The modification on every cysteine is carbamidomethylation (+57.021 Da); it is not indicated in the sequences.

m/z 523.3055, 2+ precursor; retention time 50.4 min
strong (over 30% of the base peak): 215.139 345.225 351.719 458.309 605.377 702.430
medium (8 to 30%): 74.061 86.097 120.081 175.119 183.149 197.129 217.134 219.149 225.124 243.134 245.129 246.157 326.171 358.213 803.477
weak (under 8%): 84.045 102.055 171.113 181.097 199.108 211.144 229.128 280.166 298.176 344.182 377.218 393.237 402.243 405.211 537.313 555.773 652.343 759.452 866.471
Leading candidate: ELTPFIVAR - very high, 99%
Formula: C49H80N12O13
Monoisotopic mass: 1044.5968 Da
Precursor mass error: -0.3 ppm
Share of listed intensity explained: 88%
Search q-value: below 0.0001
Measured neutral mass: 1044.596 Da
Order not shown by the fragments: E1-L2
Peak assignments:
175.12 → y1
246.16 → y2
345.23 → y3
458.31 → y4
605.38 → y5
702.43 → y6
351.72 → y6^2+
803.48 → y7
402.24 → y7^2+
243.13 → b2
344.18 → b3
229.13 → y2-NH3
393.24 → y7-H2O^2+
225.12 → b2-H2O
326.17 → b3-H2O
102.06 → a1
215.14 → a2
171.11 → int VA
181.10 → int TP-H2O
199.11 → int TP
217.13 → int PF-CO
245.13 → int PF
358.21 → int PFI
74.06 → T immonium
84.05 → E-H2O immonium
86.10 → L/I immonium
120.08 → F immonium

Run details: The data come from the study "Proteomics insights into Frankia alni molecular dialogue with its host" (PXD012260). Sample from Frankia alni ACN14a. The sample: strain: ACN14a. The digestion used trypsin. Note that the instrument was Q Exactive.